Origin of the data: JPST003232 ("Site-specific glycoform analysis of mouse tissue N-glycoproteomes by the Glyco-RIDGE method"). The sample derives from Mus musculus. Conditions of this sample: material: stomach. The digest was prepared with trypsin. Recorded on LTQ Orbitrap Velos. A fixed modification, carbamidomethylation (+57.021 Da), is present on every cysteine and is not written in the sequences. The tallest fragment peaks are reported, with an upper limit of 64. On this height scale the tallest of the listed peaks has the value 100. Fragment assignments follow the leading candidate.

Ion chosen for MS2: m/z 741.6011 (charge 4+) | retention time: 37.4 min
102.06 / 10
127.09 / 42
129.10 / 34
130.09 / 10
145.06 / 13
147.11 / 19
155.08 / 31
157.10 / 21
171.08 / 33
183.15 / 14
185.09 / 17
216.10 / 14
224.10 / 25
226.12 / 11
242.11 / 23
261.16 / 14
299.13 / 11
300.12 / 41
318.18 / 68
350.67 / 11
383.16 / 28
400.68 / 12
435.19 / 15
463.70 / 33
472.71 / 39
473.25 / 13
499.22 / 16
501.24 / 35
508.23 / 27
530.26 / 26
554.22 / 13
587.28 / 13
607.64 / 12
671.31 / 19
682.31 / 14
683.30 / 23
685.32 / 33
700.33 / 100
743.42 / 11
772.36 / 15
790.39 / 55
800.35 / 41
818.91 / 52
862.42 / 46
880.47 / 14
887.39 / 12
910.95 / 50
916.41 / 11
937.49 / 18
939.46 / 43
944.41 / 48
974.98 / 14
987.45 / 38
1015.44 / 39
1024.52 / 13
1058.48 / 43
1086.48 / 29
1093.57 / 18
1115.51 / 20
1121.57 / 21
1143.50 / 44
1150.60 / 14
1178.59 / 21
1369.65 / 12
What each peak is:
147.11 y1+ +K
261.16 y2+ +N
318.18 y3+ +G
530.26 y5+ +PD
587.28 y6+ +G
700.33 y7+ +P(ox)
350.67 y7++
1369.65 y15+
685.32 y15++
790.39 y17++ +PI
818.91 y18++ +G
862.42 y19++ +S
910.95 y20++ +P
607.64 y20+++
939.46 y21++ +G
974.98 y22++ +A
501.24 b5+
671.31 b7+ +P(ox)G
800.35 b8+ +E
400.68 b8++
887.39 b9+ +S
944.41 b10+ +G
472.71 b10++
1015.44 b11+ +A
508.23 b11++
1086.48 b12+ +A
1143.50 b13+ +G
129.10 y1-H2O+
130.09 y1-NH3+
682.31 y7-H2O+
683.30 y7-NH3+
299.13 b6-NH3++
435.19 b9-H2O++
463.70 b10-H2O++
499.22 b11-H2O++
772.36 a8+
916.41 a10+
987.45 a11+
1058.48 a12+
1115.51 a13+
127.09 internal GP-CO
145.06 internal SG
155.08 internal GP
157.10 internal PS-CO
171.08 internal P(ox)G
185.09 internal PS
216.10 internal SGA
224.10 internal GPS-H2O
226.12 internal AGP
242.11 internal GPS
300.12 internal P(ox)GE
383.16 internal P(ox)GPD
554.22 internal P(ox)GPDGN
102.06 imm(E)
Match: GERGTP(ox)GESGAAGPSGPIGSRGPSGAP(ox)GPDGNK
Reliability: fair, 70%
Observed mass: 2962.375 Da